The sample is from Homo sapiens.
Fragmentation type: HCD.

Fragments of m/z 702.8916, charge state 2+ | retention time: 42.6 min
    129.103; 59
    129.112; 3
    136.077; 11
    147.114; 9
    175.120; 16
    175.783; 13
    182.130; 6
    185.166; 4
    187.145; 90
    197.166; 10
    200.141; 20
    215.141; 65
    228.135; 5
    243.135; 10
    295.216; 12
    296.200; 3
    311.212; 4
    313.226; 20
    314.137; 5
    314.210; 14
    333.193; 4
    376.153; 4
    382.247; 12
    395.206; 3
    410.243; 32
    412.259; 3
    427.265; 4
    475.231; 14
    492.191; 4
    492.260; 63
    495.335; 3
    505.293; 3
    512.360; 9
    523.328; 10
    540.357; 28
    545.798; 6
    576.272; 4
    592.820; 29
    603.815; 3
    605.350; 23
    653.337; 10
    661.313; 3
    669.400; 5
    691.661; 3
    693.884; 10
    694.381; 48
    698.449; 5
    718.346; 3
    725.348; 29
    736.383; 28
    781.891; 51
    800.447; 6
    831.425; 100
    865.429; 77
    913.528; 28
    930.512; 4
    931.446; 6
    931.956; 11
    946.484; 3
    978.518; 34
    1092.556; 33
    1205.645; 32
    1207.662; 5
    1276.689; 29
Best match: KALNIEMLPGYR
Estimated confidence: 0.99
Modified residues: none; Molecular formula: C63H105N17O17S; Matched intensity: 57%; From protein: Procollagen galactosyltransferase 2 (COLGALT2, Q8IYK4); Residues: 387-398; Species: Homo sapiens; Measured neutral mass: 1403.769 Da
Peak assignments: 136.077 -> imm Y | 175.120 -> y1 | 182.130 -> b2-18 | 200.141 -> b2 | 215.141 -> internal-IE-28 | 228.135 -> internal-LN | 243.135 -> internal-IE | 295.216 -> b3-18 | 296.200 -> b3-17 | 313.226 -> b3 | 395.206 -> y3 | 410.243 -> b4-17 | 412.259 -> internal-ALNI | 427.265 -> b4 | 475.231 -> y4-17 | 492.260 -> y4 | 512.360 -> a5 | 523.328 -> b5-17 | 540.357 -> b5 | 605.350 -> y5 | 669.400 -> b6 | 693.884 -> p-18(2+) | 694.381 -> p-17(2+) | 736.383 -> y6 | 800.447 -> b7 | 865.429 -> y7 | 913.528 -> b8 | 978.518 -> y8 | 1092.556 -> y9 | 1205.645 -> y10 | 1276.689 -> y11